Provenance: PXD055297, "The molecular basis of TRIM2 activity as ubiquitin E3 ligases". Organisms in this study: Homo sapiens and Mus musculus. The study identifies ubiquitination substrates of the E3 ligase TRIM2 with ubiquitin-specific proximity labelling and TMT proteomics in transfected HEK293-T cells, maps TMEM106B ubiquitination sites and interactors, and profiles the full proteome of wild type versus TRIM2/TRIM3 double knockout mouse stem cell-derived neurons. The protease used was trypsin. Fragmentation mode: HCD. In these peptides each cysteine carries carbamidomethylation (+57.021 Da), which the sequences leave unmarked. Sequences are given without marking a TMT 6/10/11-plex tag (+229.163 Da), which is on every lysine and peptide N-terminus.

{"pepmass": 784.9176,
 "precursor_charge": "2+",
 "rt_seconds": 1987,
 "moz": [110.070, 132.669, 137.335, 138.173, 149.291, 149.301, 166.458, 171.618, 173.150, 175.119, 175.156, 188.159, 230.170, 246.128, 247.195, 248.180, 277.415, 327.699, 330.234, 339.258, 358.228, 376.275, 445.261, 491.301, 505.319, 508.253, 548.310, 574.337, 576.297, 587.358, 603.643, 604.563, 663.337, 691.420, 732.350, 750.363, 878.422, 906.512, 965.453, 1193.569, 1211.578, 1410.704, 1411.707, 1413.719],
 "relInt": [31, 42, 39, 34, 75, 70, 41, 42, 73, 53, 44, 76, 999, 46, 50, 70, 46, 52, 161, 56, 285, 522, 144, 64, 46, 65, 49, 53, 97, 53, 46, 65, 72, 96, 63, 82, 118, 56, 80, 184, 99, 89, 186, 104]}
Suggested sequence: QSMSSQSLDK
Conf.: 0.99
Formula: C59[13C]8H115N15[15N]2O23S
Calculated mass: 1567.8282 Da
Error: -4.8 ppm
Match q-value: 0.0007
Residues the ladder does not order: none
Peak annotations:
| m/z | ion |
|---|---|
| 230.170 | intact tag |
| 330.234 | a_1 |
| 358.228 | b_1 |
| 376.275 | y_1 |
| 445.261 | b_2 |
| 491.301 | y_2 |
| 548.310 | a_3 |
| 576.297 | b_3 |
| 587.358 | y_3-NH3 |
| 663.337 | b_4 |
| 691.420 | y_4 |
| 732.350 | b_5-H2O |
| 750.363 | b_5 |
| 878.422 | b_6 |
| 906.512 | y_6 |
| 965.453 | b_7 |
| 1193.569 | b_9 |